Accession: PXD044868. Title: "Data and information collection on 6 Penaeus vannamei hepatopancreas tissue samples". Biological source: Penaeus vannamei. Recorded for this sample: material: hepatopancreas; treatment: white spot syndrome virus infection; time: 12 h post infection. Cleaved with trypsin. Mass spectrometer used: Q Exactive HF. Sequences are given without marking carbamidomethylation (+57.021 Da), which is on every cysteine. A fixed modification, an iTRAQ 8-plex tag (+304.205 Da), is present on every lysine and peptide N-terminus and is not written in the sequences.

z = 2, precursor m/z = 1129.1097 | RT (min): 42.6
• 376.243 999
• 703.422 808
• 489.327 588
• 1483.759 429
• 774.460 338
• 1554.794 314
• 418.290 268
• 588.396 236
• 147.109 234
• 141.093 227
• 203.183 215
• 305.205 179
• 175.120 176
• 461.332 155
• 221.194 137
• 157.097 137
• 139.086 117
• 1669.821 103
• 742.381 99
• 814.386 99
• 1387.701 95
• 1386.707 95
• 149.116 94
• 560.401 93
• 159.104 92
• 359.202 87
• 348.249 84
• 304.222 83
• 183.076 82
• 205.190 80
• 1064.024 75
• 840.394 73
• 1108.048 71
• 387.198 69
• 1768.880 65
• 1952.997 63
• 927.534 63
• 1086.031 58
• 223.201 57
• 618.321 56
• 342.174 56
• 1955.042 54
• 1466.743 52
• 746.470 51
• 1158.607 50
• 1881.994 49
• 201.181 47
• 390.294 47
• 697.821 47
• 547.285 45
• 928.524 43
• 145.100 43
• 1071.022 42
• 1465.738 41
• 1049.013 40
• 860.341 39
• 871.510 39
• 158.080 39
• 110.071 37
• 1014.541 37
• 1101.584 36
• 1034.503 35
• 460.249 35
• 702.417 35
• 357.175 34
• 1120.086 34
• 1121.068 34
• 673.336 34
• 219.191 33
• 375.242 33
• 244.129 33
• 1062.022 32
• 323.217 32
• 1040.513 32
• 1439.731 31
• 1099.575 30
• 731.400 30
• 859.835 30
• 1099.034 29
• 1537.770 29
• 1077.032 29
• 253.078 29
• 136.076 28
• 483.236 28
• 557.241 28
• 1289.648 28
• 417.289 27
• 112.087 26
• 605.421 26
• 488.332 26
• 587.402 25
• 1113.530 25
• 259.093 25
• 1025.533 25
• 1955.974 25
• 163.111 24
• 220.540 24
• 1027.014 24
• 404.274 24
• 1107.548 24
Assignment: ALVDAPPMGSSPVLASTPSR
Assignment confidence: almost certain, 99%
Could also be: none
Mods: only the fixed ones
Formula: C91[13C]7H165N26[15N]O31S
Theoretical neutral mass: 2256.2091 Da
Explained intensity: 59%
Source protein: alpha-mannosidase (C7M84_003703, A0A3R7QFZ9)
Location: 429-448
Taxon: Penaeus vannamei
Observed mass: 2256.205 Da
Specificity: one end was not made by the enzyme
Order not fixed by the main ion series: P12-V13, P18-S19
Annotation: 175.120 -> y1, 359.202 -> y3, 460.249 -> y4, 547.285 -> y5, 618.321 -> y6, 731.400 -> y7, 927.534 -> y9, 1014.541 -> y10, 1101.584 -> y11, 1158.607 -> y12, 1289.648 -> y13, 1386.707 -> y14, 1483.759 -> y15, 742.381 -> y15++, 1554.794 -> y16, 1669.821 -> y17, 1768.880 -> y18, 1881.994 -> y19, 376.243 -> b1, 489.327 -> b2, 588.396 -> b3, 703.422 -> b4, 774.460 -> b5, 871.510 -> b6, 342.174 -> y3-NH3, 1465.738 -> y15-H2O, 1466.743 -> y15-NH3, 1537.770 -> y16-NH3, 348.249 -> a1, 461.332 -> a2, 560.401 -> a3, 746.470 -> a5, 1120.086 -> precursor-H2O++, 357.175 -> internal ASTP, 557.241 -> internal PPMGSS, 112.087 -> immonium R-NH3, 1387.701 -> y14 iso1